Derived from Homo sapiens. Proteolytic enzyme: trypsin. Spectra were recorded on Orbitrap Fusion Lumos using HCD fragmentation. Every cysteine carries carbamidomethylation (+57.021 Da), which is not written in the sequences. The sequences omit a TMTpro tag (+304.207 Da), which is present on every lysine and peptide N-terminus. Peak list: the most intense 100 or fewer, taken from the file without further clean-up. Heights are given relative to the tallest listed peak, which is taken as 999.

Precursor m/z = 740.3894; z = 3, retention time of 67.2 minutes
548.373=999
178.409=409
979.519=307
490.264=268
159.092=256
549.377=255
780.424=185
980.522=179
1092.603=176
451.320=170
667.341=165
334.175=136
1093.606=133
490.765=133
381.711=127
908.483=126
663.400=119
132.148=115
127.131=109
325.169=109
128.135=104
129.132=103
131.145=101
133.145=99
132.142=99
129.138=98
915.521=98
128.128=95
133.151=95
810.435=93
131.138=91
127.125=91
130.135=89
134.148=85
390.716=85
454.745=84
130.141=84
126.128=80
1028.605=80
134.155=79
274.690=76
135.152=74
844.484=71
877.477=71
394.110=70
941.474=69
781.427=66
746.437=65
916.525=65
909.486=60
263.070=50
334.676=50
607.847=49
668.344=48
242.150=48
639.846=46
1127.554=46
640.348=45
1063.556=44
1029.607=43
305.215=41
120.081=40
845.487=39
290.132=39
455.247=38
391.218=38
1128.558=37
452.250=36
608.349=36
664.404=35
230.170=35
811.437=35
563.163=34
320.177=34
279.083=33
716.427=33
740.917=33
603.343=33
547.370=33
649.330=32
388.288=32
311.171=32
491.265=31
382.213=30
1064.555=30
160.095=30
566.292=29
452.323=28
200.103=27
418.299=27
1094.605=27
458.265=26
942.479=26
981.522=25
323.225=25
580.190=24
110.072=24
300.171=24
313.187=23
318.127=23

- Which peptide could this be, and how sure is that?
  M(+15.99)NTLQAIWMM(+15.99)DPK, secure, 98%

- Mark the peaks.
  reporter ion 126.128, reporter ion 127.125, reporter ion 127.131, reporter ion 128.128, reporter ion 128.135, reporter ion 129.132, reporter ion 129.138, reporter ion 130.135, reporter ion 130.141, reporter ion 131.138, reporter ion 131.145, reporter ion 132.142, reporter ion 132.148, reporter ion 133.145, reporter ion 133.151, reporter ion 134.148, reporter ion 134.155, reporter ion 135.152, immonium W 159.092, immonium W isotope 160.095, QA internal 200.103, LQ internal 242.150, M(+15.99)D internal 263.070, y2²⁺ 274.690, MM(+15.99) internal 279.083, WM-CO internal 290.132, IW internal 300.171, cleaved tag 305.215, LQA internal 313.187, WM internal 318.127, MM(+15.99)D internal 394.110, y1 451.320, b1 452.250, y1 isotope 452.323, y2 548.373, y2 isotope 549.377, b2 566.292, WMM(+15.99)D internal 580.190, b3-CH4SO 603.343, b3-H2O 649.330, y3 663.400, y3 isotope 664.404, b3 667.341, b3 isotope 668.344, b4-CH4SO 716.427, y4-CH4SO 746.437, b4 780.424, b4 isotope 781.427, y4 810.435, y4 isotope 811.437, b5-CH4SO 844.484, b5-CH4SO isotope 845.487, y5-CH4SO 877.477, b5 908.483, b5 isotope 909.486, b6-CH4SO 915.521, b6-CH4SO isotope 916.525, y5 941.474, y5 isotope 942.479, b6 979.519, b6 isotope 980.522, b6 2nd isotope 981.522, b7-CH4SO 1028.605, b7-CH4SO isotope 1029.607, y6-CH4SO 1063.556, y6-CH4SO isotope 1064.555, b7 1092.603, b7 isotope 1093.606, b7 2nd isotope 1094.605, y6 1127.554, y6 isotope 1128.558

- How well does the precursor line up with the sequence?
  Error +0.8 ppm vs. calculated m/z 740.3888.

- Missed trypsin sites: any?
  No missed cleavages.

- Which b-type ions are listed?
  b1, b2, b3, b4, b5, b6 and b7.

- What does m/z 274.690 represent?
  m/z 274.690 is identified as y2²⁺, representing the last 2 residues (PK), charge 2+.